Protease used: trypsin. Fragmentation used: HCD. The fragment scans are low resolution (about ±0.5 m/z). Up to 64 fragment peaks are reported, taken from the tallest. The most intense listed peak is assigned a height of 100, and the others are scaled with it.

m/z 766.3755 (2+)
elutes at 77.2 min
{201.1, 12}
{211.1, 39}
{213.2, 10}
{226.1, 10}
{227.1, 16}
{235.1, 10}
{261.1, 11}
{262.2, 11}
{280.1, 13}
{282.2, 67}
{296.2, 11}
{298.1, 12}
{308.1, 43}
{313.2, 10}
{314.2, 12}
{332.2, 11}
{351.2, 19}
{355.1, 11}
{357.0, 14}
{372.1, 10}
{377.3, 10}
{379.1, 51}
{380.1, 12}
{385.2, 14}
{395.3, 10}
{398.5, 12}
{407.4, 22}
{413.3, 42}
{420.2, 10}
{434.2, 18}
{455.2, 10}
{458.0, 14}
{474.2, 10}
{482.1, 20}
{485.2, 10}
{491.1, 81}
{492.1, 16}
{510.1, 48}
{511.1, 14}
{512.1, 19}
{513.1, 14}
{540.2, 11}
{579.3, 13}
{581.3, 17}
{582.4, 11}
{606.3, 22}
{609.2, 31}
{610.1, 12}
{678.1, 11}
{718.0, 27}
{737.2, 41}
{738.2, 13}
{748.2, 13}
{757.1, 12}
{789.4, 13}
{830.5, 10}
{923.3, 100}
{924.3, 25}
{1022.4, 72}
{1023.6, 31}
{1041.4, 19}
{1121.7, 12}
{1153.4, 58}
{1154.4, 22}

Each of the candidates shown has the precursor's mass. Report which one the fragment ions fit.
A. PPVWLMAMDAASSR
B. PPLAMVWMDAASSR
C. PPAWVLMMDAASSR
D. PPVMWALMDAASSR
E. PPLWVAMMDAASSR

The answer is B.

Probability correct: 0.99
Fragment matches: 280.1 a3; 308.1 b3; 351.2 a4; 379.1 b4; 380.1 b4 iso1; 420.2 y4; 482.1 a5; 491.1 y5; 510.1 b5; 511.1 b5 iso1; 581.3 a6; 606.3 y6; 609.2 b6; 610.1 b6 iso1; 718.0 y13(2+); 737.2 y7; 738.2 y7 iso1; 757.1 prec-18(2+); 923.3 y8; 924.3 y8 iso1; 1022.4 y9; 1023.6 y9 iso1; 1041.4 b9; 1153.4 y10; 1154.4 y10 iso1